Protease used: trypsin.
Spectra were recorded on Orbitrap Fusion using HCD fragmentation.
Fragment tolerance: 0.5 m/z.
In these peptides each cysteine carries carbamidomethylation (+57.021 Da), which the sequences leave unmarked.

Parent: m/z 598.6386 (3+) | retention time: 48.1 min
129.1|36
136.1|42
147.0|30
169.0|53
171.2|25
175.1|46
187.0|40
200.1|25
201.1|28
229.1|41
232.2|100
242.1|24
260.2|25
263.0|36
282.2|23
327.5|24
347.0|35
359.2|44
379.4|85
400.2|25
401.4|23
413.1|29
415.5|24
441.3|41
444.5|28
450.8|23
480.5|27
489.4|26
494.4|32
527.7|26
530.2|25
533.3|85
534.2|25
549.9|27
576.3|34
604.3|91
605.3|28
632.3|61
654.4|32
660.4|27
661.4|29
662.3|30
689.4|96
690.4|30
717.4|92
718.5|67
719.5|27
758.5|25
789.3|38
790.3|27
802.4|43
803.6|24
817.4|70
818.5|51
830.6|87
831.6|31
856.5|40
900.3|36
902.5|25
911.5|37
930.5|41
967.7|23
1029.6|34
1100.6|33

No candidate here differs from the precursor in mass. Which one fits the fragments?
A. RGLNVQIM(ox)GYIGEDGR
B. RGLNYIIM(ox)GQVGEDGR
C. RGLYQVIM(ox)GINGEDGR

B; RGLNYIIM(ox)GQVGEDGR. Matched b and y ions: 6 for A, 14 for B and 11 for C.

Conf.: secure, 99%
Labelled peaks:
129.1,a1
136.1,Imm-Y
175.1,y1
232.2,y2
359.2,b6 2+
400.2,y8-H2O 2+
441.3,b4
480.5,b8-H2O 2+
489.4,b8 2+
533.3,y5
534.2,y5 M+1
604.3,b5
605.3,b5 M+1
632.3,y6
717.4,b6
817.4,y8
830.6,b7
831.6,b7 M+1